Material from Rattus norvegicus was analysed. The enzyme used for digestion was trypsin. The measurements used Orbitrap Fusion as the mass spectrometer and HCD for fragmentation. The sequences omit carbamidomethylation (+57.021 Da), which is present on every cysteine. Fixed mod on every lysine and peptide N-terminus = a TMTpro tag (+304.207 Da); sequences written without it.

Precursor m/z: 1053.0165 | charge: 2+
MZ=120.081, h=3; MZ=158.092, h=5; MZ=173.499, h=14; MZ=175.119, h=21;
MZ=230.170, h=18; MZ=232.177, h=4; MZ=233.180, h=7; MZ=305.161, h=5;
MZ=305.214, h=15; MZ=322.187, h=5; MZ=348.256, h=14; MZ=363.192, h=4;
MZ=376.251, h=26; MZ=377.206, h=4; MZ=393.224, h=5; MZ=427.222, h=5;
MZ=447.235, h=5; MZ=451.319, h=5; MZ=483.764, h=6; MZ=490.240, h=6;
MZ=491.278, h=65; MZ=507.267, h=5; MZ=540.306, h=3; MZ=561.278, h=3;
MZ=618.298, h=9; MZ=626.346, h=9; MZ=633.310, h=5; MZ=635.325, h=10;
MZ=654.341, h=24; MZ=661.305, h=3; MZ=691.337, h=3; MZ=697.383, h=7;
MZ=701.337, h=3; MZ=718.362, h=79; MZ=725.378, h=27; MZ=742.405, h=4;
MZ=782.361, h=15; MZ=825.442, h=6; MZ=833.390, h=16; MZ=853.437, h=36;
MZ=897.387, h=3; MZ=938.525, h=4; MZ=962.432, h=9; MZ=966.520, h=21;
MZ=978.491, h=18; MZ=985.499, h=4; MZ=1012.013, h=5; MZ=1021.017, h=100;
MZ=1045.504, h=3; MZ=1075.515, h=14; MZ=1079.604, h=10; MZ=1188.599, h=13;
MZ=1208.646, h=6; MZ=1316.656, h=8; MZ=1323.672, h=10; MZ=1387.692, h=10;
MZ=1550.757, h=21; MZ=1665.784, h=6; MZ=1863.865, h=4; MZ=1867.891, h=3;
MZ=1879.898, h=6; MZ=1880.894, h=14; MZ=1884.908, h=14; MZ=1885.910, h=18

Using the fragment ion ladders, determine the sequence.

Precursor: m/z 1053.0165; charge: 2+; neutral mass: 2104.018 Da.

y series, read from the C-terminus, starting from water plus a proton (19.018):
y1 175.119: +156.101 = R
y2 322.187: +147.068 = F
y3 393.224: +71.037 = A
y4 507.267: +114.043 = N
y5 635.325: +128.058 = Q
y6 782.361: +147.036 = M(+15.99)
y7 897.387: +115.026 = D
Intact peptide (MH+) less the final y ion: 1207.64 = a stretch that the mass alone does not identify

b-ion ladder, read starting at the N-terminus, from a single proton (1.007):
b1 376.251: +375.244 = A with the terminal +304.21
b2 491.278: +115.027 = D
b3 654.341: +163.063 = Y
b4 725.378: +71.037 = A
b5 853.437: +128.059 = Q
b6 966.520: +113.083 = L/I
b7 1079.604: +113.084 = L/I
b8 1208.646: +129.042 = E
b9 1323.672: +115.026 = D

The assignment is ADYAQLLEDM[+15.9949]QNAFR, and calculation gives its mass as 2104.022 Da. The masses do not tell L from I, so that choice is not read from the ladders.

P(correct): 0.99
Labelled peaks: [(175.119, "y1+"), (322.187, "y2+"), (393.224, "y3+"), (507.267, "y4+"), (635.325, "y5+"), (782.361, "y6+"), (897.387, "y7+"), (376.251, "b1+"), (491.278, "b2+"), (654.341, "b3+"), (725.378, "b4+"), (853.437, "b5+"), (966.520, "b6+"), (1079.604, "b7+"), (1208.646, "b8+"), (1323.672, "b9+"), (158.092, "y1-NH3+"), (305.161, "y2-NH3+"), (490.240, "y4-NH3+"), (618.298, "y5-NH3+"), (718.362, "y6-CH4SO+"), (833.390, "y7-CH4SO+"), (962.432, "y8-CH4SO+"), (1075.515, "y9-CH4SO+"), (1188.599, "y10-CH4SO+"), (1316.656, "y11-CH4SO+"), (1387.692, "y12-CH4SO+"), (1550.757, "y13-CH4SO+"), (1665.784, "y14-CH4SO+"), (348.256, "a1+"), (626.346, "a3+"), (697.383, "a4+"), (825.442, "a5+"), (938.525, "a6+"), (1021.017, "parent-CH4SO++"), (120.081, "imm(F)"), (305.214, "whole tag")]